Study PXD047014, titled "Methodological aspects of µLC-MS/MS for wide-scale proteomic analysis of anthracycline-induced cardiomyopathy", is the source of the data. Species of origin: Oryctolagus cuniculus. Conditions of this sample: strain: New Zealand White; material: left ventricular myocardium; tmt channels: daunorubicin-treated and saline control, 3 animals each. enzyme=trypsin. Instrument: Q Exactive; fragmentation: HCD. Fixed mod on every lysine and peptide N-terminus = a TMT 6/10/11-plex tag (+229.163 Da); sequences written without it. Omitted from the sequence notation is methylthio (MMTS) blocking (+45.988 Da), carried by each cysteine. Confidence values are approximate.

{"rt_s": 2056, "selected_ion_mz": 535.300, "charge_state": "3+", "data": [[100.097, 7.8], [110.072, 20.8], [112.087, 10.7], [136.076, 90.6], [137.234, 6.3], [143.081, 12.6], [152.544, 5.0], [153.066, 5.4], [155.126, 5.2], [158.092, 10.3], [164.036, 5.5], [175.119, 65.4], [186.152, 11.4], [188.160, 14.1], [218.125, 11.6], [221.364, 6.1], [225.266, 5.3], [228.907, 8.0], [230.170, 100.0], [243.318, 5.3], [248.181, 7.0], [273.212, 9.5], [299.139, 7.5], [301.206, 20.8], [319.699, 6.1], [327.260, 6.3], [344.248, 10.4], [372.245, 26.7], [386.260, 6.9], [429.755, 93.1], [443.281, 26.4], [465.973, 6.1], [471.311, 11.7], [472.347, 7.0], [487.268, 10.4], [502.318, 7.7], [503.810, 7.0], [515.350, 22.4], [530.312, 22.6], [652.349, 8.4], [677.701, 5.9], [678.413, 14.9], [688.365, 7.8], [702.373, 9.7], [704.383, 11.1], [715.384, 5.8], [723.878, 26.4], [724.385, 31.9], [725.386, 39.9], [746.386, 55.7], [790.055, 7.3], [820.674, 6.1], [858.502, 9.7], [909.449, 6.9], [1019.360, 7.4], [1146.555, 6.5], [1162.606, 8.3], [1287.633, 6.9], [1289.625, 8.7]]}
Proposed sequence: AAASTDYYKR
Certainty: firm, 99%
Modifications: only the fixed ones
Chemical formula: C66[13C]8H116N16[15N]2O21
Calculated monoisotopic mass: 1602.8772 Da
Intensity explained: 64%
Measured neutral mass: 1602.878 Da
Explained peaks: 112.087 [imm. R-17]; 136.076 [imm. Y]; 143.081 [internal-AA]; 158.092 [y1-17]; 175.119 [y1]; 230.170 [intact tag]; 273.212 [a1]; 301.206 [b1]; 344.248 [a2]; 372.245 [b2]; 429.755 [y4^2+]; 443.281 [b3]; 487.268 [y5^2+]; 502.318 [a4]; 515.350 [y2-17]; 530.312 [b4]; 652.349 [y9^2+]; 678.413 [y3-17]; 715.384 [b9^2+]; 746.386 [b6]; 858.502 [y4]; 909.449 [b7]